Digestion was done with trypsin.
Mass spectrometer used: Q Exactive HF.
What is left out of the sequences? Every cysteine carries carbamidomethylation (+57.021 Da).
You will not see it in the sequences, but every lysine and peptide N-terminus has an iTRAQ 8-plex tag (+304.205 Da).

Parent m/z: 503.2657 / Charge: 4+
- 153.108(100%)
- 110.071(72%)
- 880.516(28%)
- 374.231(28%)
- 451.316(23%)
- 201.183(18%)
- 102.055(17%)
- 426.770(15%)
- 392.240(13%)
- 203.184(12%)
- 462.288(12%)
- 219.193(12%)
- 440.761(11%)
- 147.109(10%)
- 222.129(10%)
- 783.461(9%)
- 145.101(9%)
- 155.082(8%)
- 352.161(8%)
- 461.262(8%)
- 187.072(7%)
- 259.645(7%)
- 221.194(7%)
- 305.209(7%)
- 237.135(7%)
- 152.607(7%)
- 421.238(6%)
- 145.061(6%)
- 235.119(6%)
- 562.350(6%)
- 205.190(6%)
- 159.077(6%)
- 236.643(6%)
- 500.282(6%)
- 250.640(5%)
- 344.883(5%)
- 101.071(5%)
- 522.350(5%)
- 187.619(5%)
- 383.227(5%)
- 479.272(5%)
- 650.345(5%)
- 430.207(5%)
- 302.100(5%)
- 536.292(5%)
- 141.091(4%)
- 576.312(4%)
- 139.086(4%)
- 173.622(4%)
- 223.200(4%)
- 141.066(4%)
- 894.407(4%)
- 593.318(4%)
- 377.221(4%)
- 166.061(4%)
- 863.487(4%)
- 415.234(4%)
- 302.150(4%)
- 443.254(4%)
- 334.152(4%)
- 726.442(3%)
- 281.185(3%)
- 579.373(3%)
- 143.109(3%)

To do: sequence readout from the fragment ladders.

The neutral mass calculated from the precursor m/z 503.2657 and charge 4+ is 2009.034 Da.

y series, C-terminal end first, starting from the mass of water plus a proton (19.018):
y1 451.316: +432.298 = K(+304.21)
y2 579.373: +128.057 = Q
y3 726.442: +147.069 = F
y4 783.461: +57.019 = G
y5 880.516: +97.055 = P
From the last y ion to the intact peptide (MH+): 1129.52 = a gap, left open

For the b series, read from the N-terminus and start from a proton (1.007):
b1 392.240: +391.233 = S with the terminal +304.21
b2 479.272: +87.032 = S
b3 536.292: +57.020 = G
b4 593.318: +57.026 = G
b5 650.345: +57.027 = G
b7 894.407: +244.062 = maybe D + E; order not shown

b 894.407 plus y 880.516 differs from the neutral mass plus two protons by 236.13 = maybe H + V; order not shown

Putting the steps together: SSGGG{244.062}{236.13}PGFQK. This is not a full sequence.

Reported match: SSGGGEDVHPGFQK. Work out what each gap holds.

ED accounts for the 244.062 gap (calc. 244.070).
VH accounts for the 236.13 gap (calc. 236.127).
Its calculated mass is 2009.043 Da, and the precursor gives 2009.034.

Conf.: near certain
Fragment assignments: 101.071: Imm-Q | 102.055: Imm-E | 110.071: Imm-H | 302.100: int. GED | 302.150: int. PGF | 305.209: cleaved tag | 352.161: int. DVH | 392.240: b1 | 430.207: int. PGFQ | 440.761: y5²⁺ | 451.316: y1 | 461.262: b2-H2O | 479.272: b2 | 536.292: b3 | 562.350: y2-NH3 | 579.373: y2 | 593.318: b4 | 650.345: b5 | 726.442: y3 | 783.461: y4 | 863.487: y5-NH3 | 880.516: y5 | 894.407: b7